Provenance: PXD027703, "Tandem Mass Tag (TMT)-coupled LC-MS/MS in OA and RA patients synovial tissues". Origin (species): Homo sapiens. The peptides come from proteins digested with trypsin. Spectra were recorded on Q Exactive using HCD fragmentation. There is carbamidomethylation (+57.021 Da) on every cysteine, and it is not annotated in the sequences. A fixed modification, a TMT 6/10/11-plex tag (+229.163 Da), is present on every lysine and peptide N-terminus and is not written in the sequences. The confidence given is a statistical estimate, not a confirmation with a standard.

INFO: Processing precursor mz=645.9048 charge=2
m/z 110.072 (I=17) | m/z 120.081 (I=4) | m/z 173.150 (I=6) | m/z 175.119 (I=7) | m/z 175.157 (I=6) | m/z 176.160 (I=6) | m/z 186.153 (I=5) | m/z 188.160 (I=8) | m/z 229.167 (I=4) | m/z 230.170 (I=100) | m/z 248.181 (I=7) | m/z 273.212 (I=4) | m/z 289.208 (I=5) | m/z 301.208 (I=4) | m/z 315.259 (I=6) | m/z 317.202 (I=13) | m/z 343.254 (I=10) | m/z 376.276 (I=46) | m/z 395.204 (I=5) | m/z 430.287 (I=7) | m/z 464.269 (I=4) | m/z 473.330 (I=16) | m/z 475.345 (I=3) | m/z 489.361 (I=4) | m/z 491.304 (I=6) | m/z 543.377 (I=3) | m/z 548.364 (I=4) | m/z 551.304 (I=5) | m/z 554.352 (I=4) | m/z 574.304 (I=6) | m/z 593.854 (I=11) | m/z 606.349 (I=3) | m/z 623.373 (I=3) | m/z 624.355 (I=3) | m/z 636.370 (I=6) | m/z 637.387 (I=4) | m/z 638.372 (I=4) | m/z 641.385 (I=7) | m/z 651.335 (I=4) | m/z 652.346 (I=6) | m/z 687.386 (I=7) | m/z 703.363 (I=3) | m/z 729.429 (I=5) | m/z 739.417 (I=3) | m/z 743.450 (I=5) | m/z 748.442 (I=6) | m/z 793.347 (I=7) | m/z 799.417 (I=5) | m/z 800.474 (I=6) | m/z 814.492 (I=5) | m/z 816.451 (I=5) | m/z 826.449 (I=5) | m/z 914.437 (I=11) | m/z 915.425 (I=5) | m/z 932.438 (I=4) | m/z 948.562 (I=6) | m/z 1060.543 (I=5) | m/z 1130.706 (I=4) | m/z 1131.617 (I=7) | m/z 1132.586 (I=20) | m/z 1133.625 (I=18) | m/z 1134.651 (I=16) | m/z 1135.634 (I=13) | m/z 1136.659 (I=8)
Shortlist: {"LSLAEATK": "98%"}
Molecular formula: C52[13C]8H105N11[15N]2O17
Explained intensity: 36%
Cleavages seen: 6 of 7
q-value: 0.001
From protein: Interferon-induced GTP-binding protein Mx2 (MX2, P20592)
Residues: 337-344
Species: Homo sapiens
Neutral mass: 1289.795 Da
Stretches of unproven order: A4-E5
Ions assigned:
| m/z | ion |
|---|---|
| 376.276 | y1 |
| 548.364 | y3 |
| 748.442 | y5 |
| 948.562 | y7 |
| 343.254 | b1 |
| 430.287 | b2 |
| 543.377 | b3 |
| 743.450 | b5 |
| 814.492 | b6 |
| 315.259 | a1 |
| 637.387 | precursor-NH3²⁺ |
| 230.170 | whole tag |
Likely also present: SFSTFDK, 2+, precursor 645.36. Ions: b2 464.269, y2 491.304, b3 551.304, y3 638.372, y4 739.417, b5 799.417, y5 826.449